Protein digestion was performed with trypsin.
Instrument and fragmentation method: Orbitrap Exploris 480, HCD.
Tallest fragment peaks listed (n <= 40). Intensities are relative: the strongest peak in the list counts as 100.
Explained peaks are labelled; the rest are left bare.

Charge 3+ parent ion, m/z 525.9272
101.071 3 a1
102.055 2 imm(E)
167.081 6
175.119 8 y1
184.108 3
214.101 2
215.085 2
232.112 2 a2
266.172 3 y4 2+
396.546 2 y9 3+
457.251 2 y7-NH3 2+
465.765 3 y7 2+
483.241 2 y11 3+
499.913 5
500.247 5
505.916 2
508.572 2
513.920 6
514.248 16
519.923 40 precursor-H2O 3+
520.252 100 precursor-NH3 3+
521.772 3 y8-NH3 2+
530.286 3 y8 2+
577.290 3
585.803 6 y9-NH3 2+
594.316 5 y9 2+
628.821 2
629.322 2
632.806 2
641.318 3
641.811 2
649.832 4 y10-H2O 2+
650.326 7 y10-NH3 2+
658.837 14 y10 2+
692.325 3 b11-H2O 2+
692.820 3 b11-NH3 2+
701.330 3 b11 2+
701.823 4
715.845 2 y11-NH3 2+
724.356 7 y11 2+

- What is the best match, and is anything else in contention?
  QMEQENRESLRR (99%)